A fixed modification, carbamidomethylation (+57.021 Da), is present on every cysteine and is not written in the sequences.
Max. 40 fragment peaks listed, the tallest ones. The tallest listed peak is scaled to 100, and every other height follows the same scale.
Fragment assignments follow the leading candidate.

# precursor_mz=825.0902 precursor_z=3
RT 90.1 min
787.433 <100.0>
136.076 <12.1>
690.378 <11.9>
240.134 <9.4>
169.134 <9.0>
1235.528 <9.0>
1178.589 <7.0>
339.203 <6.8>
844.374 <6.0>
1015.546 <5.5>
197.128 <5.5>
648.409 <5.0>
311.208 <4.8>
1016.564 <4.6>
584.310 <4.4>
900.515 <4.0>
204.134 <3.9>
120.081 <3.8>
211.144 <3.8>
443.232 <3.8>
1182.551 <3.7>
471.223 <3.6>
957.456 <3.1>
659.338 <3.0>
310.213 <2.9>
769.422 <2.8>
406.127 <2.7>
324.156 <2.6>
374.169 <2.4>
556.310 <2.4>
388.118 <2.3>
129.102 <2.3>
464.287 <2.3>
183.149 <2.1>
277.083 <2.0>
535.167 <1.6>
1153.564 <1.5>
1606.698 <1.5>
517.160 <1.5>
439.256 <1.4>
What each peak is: [(120.081, "F immonium"), (129.102, "y_1-H2O+"), (136.076, "Y immonium"), (169.134, "int PV-CO"), (183.149, "int PL-CO"), (197.128, "int PV"), (204.134, "y_2+"), (211.144, "int PL"), (240.134, "b_3+"), (277.083, "int EM(ox)"), (310.213, "int VPL"), (311.208, "a_4+"), (324.156, "int PPE"), (339.203, "b_4+"), (374.169, "int PEF"), (388.118, "int EEM(ox)-H2O"), (406.127, "int EEM(ox)"), (439.256, "int PLVE"), (464.287, "y_4+"), (471.223, "int PPEF"), (535.167, "int EEM(ox)E"), (584.310, "int PPEFI"), (648.409, "b_7+"), (690.378, "y_6+"), (769.422, "y_7-H2O+"), (787.433, "y_7+"), (900.515, "y_8+"), (1015.546, "y_9+")]
Proposed peptide: AAPVPLVEEM(ox)ELYDIPPEFIGK, probability 99%
Mods: oxidation on M10
Error: -0.4 ppm
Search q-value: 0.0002
Neutral mass: 2472.249 Da

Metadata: Taxonomy: Drosophila melanogaster. Sample details: strain: w1118; material: sperm from seminal vesicles; time: 7 days old; medium: cornmeal medium. Protease for the digest: trypsin. Analysis was carried out on Q Exactive.